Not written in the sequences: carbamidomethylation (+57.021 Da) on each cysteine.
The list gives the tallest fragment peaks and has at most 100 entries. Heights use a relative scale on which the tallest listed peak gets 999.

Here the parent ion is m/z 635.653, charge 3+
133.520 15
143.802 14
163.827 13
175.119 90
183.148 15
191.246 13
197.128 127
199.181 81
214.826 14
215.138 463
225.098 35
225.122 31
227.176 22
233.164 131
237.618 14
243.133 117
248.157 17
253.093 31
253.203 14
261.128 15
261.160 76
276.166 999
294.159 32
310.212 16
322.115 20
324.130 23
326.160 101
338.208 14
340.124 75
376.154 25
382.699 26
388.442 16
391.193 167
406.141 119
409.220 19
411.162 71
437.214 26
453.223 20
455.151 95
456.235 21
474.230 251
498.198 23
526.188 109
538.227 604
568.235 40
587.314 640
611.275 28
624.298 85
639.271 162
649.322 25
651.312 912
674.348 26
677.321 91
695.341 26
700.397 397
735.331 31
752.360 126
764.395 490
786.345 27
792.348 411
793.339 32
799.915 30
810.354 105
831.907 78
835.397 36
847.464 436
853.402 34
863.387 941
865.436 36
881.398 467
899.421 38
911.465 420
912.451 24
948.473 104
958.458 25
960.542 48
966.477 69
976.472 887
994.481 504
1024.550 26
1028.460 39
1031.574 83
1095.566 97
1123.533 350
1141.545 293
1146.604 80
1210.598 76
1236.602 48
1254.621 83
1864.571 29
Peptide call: ELIDSHDAIFLLM(+15.99)DTR [0.99]
Molecular formula: C83H133N21O28S | Calculated monoisotopic mass: 1903.9350 Da | Matched intensity: 86% | Cleavages seen: 12 of 15 | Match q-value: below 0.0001 | Measured neutral mass: 1903.937 Da
Marked peaks:
m/z 175.119: y1+ +R
m/z 276.166: y2+ +T
m/z 391.193: y3+ +D
m/z 538.227: y4+ +M(+15.99)
m/z 651.312: y5+ +L
m/z 326.160: y5++
m/z 764.395: y6+ +L
m/z 382.699: y6++
m/z 911.465: y7+ +F
m/z 456.235: y7++
m/z 1024.550: y8+ +I
m/z 1210.598: y10+ +DA
m/z 674.348: y11++ +H
m/z 831.907: y14++ +IDS
m/z 243.133: b2+ +EL
m/z 695.341: b6+
m/z 810.354: b7+ +D
m/z 881.398: b8+ +A
m/z 994.481: b9+ +I
m/z 1141.545: b10+ +F
m/z 1254.621: b11+ +L
m/z 474.230: y4-CH4SO+
m/z 587.314: y5-CH4SO+
m/z 294.159: y5-CH4SO++
m/z 700.397: y6-CH4SO+
m/z 847.464: y7-CH4SO+
m/z 960.542: y8-CH4SO+
m/z 799.915: y14-CH4SO++
m/z 225.122: b2-H2O+
m/z 338.208: b3-H2O+
m/z 677.321: b6-H2O+
m/z 792.348: b7-H2O+
m/z 863.387: b8-H2O+
m/z 976.472: b9-H2O+
m/z 1123.533: b10-H2O+
m/z 215.138: a2+
m/z 853.402: a8+
m/z 199.181: LI-CO internal
m/z 225.098: SH internal
m/z 227.176: LI internal
m/z 233.164: IF-CO internal
m/z 253.093: HD internal
m/z 261.128: LM(+15.99) internal
m/z 261.160: IF internal
m/z 322.115: DSH-H2O internal
m/z 324.130: HDA internal
m/z 340.124: DSH internal
m/z 376.154: LM(+15.99)D internal
m/z 411.162: SHDA internal
m/z 437.214: HDAI internal
m/z 455.151: DSHD internal

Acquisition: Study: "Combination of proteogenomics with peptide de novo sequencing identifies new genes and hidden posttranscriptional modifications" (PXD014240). Sample species: Sordaria macrospora. Recorded for this sample: strain: R19027 (wild type); genotype: wild type; genome: PRJNA391581; material: mycelium; time: 7 days; medium: BMM liquid medium; method: trypsin digestion, pH 8. Proteolysis was carried out with trypsin.